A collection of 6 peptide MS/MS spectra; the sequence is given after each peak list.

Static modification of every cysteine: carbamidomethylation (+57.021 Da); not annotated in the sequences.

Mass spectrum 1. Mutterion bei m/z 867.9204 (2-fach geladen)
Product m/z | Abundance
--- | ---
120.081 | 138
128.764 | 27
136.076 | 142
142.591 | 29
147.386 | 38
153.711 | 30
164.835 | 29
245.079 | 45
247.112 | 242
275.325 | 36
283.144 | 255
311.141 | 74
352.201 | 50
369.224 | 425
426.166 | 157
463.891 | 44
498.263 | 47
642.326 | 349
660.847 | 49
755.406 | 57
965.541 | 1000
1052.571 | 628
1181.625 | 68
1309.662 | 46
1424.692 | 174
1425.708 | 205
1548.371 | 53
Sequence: FYDEQSPLLGSEPPR
Assignment confidence: 99%
Labelled peaks: 120.081 -> Imm-F, 136.076 -> Imm-Y, 245.079 -> int DE, 283.144 -> a2, 311.141 -> b2, 352.201 -> y3-NH3, 369.224 -> y3, 426.166 -> b3, 498.263 -> y4, 642.326 -> y6, 755.406 -> y7, 965.541 -> y9, 1052.571 -> y10, 1309.662 -> y12, 1424.692 -> y13, 1425.708 -> y13 iso1

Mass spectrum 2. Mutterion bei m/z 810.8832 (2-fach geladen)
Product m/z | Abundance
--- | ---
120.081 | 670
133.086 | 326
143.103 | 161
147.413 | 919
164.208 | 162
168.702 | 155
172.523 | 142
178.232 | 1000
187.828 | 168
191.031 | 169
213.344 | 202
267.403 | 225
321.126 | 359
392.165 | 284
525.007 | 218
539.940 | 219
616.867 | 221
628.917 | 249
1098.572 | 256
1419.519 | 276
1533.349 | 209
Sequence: (+42.01)-MFAMGPEFFNFIK
Assignment confidence: 90%
Labelled peaks: 120.081 -> Imm-F, 321.126 -> b2, 392.165 -> b3, 1098.572 -> y9

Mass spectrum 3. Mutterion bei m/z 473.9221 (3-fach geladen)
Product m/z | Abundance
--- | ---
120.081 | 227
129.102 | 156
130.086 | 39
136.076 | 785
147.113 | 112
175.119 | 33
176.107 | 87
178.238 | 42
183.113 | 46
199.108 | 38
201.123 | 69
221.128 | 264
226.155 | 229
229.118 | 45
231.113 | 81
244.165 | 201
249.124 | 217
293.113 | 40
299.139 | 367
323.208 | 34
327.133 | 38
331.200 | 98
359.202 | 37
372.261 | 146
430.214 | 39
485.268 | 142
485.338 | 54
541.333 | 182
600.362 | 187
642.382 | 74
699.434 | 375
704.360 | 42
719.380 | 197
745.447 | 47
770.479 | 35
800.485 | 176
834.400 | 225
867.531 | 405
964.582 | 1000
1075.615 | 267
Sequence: YYEPPKTPLSPK
Assignment confidence: 99%
Labelled peaks: 129.102 -> y1-H2O, 130.086 -> y1-NH3, 136.076 -> Imm-Y, 147.113 -> y1, 183.113 -> int LS-H2O, 199.108 -> int TP, 201.123 -> int LS, 226.155 -> y2-H2O, 244.165 -> y2, 293.113 -> int YE, 299.139 -> a2, 323.208 -> int PPK, 327.133 -> b2, 331.200 -> y3, 541.333 -> y5, 642.382 -> y6, 770.479 -> y7, 867.531 -> y8, 964.582 -> y9, 1075.615 -> y10-H2O

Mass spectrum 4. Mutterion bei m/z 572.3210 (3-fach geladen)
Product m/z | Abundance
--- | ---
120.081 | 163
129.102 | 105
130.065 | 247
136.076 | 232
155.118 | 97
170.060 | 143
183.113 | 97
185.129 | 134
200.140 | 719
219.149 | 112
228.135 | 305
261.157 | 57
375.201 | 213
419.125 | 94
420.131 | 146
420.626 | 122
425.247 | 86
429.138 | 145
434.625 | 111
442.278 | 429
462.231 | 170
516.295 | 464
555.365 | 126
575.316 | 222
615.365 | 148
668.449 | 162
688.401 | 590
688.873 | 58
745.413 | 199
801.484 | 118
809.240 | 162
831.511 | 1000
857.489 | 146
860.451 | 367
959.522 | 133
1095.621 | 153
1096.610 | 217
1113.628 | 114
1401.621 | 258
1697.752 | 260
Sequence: NIFVQPNTILINSNK
Assignment confidence: 99%
Labelled peaks: 120.081 -> Imm-F, 129.102 -> y1-H2O, 200.140 -> a2, 228.135 -> b2, 261.157 -> y2, 375.201 -> b3, 462.231 -> y4, 575.316 -> y5, 688.401 -> y6, 801.484 -> y7, 1095.621 -> y10-H2O, 1096.610 -> y10-NH3, 1113.628 -> y10

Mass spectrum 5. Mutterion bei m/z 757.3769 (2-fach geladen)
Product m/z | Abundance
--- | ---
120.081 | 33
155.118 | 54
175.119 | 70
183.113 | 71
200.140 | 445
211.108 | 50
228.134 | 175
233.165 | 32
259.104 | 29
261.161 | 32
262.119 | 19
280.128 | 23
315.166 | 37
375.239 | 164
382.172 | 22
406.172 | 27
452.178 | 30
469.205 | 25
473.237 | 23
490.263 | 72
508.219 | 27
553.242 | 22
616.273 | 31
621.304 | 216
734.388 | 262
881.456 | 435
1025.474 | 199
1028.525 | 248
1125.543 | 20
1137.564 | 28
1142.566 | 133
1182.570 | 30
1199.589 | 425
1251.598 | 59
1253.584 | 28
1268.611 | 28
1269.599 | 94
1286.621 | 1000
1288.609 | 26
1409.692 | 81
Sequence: NLSGNFFIMDSLR
Assignment confidence: 99%
Labelled peaks: 120.081 -> Imm-F, 175.119 -> y1, 200.140 -> a2, 211.108 -> b2-NH3, 228.134 -> b2, 233.165 -> int FI-CO, 259.104 -> int SGN, 261.161 -> int FI, 262.119 -> int NF, 315.166 -> b3, 375.239 -> y3, 406.172 -> int SGNF, 469.205 -> b5-NH3, 473.237 -> y4-NH3, 490.263 -> y4, 616.273 -> b6-NH3, 621.304 -> y5, 734.388 -> y6, 881.456 -> y7, 1028.525 -> y8, 1125.543 -> y9-NH3, 1142.566 -> y9, 1182.570 -> y10-NH3, 1199.589 -> y10, 1268.611 -> y11-H2O, 1269.599 -> y11-NH3, 1286.621 -> y11

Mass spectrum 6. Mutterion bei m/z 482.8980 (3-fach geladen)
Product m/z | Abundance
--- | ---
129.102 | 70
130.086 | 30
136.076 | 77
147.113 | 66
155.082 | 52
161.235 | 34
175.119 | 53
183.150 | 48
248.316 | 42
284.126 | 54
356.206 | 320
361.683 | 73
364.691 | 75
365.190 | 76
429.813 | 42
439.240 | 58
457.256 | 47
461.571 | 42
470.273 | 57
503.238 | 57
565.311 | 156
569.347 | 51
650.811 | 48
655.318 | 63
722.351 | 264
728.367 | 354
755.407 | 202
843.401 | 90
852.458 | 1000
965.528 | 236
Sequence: RAQM(+15.99)TDYDRFK
Assignment confidence: 99%
Labelled peaks: 129.102 -> y1-H2O, 130.086 -> y1-NH3, 136.076 -> Imm-Y, 147.113 -> y1, 356.206 -> b3, 364.691 -> y5++, 439.240 -> b4-CH4SO, 503.238 -> b4, 565.311 -> y4, 655.318 -> b6-CH4SO, 728.367 -> y5, 843.401 -> y6

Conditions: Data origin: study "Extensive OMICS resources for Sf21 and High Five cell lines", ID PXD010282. Species listed for the study: Spodoptera frugiperda and Trichoplusia ni. Protein digestion was performed with trypsin. Peaks come from MaxQuant's processed lists, in which most multiply charged fragments are given as 1+.